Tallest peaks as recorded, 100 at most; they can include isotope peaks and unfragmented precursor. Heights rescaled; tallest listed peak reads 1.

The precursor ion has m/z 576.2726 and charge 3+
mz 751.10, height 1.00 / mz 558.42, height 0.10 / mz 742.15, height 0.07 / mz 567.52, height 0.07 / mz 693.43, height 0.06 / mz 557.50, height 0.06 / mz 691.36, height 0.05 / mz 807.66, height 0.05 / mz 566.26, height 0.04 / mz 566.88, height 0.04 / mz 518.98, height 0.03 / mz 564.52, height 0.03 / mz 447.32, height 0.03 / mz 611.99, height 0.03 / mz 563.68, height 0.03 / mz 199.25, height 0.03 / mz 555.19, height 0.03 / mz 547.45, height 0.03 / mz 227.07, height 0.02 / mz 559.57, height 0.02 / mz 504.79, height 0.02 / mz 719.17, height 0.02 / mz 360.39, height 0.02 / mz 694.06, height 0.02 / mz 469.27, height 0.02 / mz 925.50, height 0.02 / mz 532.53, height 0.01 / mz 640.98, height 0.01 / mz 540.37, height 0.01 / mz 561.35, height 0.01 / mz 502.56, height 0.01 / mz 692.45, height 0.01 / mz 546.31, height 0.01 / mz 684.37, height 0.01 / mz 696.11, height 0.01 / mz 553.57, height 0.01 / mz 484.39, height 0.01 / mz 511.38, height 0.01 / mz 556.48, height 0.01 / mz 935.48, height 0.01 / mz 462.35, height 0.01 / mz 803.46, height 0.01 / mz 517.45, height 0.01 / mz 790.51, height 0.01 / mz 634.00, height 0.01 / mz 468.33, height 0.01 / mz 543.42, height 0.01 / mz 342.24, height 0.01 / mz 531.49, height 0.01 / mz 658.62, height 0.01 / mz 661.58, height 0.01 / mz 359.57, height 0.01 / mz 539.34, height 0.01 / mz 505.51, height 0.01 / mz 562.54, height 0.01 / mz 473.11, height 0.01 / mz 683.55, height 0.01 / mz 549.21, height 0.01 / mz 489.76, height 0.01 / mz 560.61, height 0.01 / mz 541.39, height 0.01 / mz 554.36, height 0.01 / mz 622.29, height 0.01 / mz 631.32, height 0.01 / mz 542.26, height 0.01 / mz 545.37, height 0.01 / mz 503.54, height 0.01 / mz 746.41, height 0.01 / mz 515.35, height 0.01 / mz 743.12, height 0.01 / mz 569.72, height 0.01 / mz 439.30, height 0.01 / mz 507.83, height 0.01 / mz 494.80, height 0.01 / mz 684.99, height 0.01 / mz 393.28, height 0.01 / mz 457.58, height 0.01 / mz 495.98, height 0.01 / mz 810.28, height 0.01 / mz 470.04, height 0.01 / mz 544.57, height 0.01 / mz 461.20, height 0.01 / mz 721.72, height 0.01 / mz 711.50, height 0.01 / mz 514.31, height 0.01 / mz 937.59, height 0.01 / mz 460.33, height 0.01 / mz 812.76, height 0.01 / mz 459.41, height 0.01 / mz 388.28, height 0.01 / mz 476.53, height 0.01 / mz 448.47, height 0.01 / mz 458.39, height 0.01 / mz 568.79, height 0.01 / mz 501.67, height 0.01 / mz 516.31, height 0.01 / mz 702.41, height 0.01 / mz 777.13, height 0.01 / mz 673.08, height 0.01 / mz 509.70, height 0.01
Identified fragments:
* 447.32 = y4
* 691.36 = y6
* 547.45 = y9(2+)
* 611.99 = y10(2+)
* 693.43 = y11(2+)
* 751.10 = y12(2+)
* 807.66 = y13(2+)
* 227.07 = b2
* 518.98 = b8(2+)
* 558.42 = y5-H2O
* 199.25 = a2
* 448.47 = y4 iso1
* 559.57 = y5-H2O iso1
* 692.45 = y6 iso1
Putative IDs:
* LIDYERM[Oxidation]VDESGQR: confident
Mods: oxidation on M7
Calculated monoisotopic mass: 1725.7992 Da
Error: -1.9 ppm
Neutral mass: 1725.796 Da

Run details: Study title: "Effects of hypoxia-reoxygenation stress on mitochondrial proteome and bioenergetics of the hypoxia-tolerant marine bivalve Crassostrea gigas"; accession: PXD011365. This one is from Magallana gigas. Sample conditions: material: gill mitochondria. Enzyme used for proteolysis: trypsin. MS/MS fragmentation: CID. Fragment tolerance: 0.5 m/z.